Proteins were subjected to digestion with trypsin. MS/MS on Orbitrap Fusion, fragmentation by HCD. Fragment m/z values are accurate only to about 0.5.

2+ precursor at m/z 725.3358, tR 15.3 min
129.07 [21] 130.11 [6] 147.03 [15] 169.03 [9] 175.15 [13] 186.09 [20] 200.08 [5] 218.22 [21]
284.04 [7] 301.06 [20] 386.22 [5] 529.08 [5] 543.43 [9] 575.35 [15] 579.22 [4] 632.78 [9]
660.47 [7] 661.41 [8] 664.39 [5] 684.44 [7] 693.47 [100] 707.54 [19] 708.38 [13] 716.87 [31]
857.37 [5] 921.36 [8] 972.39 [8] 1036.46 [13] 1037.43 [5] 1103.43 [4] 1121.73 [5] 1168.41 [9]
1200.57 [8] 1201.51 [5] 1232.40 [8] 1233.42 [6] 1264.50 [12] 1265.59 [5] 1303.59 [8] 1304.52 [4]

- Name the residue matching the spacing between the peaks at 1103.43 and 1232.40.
  Subtraction gives 128.97, which matches the residue mass of glutamate (E) (129.04).

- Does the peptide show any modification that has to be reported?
  Yes. Modification list: oxidation on M10.

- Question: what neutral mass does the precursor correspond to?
  Mass (neutral) 1448.657 Da, computed as (m/z − 1.00728) × 2.

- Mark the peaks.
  [(147.03, "y1 +K"), (218.22, "y2 +A"), (921.36, "y8"), (1036.46, "y9 +D"), (575.35, "y10²⁺ +L"), (1264.50, "y11 +D"), (632.78, "y11²⁺"), (186.09, "b2 +GQ"), (301.06, "b3 +D"), (529.08, "b5 +LD"), (1103.43, "b10"), (1232.40, "b11 +E"), (1303.59, "b12 +A"), (129.07, "y1-H2O"), (200.08, "y2-H2O"), (169.03, "b2-NH3"), (284.04, "b3-NH3"), (386.22, "a4"), (857.37, "a8"), (1037.43, "y9 M+1"), (1233.42, "b11 M+1"), (1265.59, "y11 M+1"), (1304.52, "b12 M+1")]

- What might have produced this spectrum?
  GQDLDEARAM[Oxidation]EAK
Match probability: 99%